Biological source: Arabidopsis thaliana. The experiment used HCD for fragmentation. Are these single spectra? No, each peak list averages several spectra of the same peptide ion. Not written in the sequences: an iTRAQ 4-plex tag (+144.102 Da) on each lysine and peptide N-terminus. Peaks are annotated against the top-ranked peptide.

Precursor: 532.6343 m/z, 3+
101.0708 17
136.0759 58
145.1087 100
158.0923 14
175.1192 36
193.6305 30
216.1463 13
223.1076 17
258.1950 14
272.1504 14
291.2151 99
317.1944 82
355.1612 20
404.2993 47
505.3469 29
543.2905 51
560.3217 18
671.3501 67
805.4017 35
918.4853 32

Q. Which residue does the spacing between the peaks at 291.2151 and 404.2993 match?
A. For a gap of 113.0842, the match is leucine or isoleucine (L/I), with residue mass 113.0841.

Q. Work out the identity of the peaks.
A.
291.2151: y1
404.2993: y2
505.3469: y3
216.1463: b1
317.1944: b2
543.2905: b4
671.3501: b5
355.1612: int(PEQ)
101.0708: imm(Q)
136.0759: imm(Y)
145.1087: cleaved tag

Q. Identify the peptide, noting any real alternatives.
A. {"ATPEQVASYTLK": "almost certain"}

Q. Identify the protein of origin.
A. Fructose-bisphosphate aldolase 1, chloroplastic (FBA1, Q9SJU4), residues 282 to 293.

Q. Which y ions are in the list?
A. y1, y2 and y3.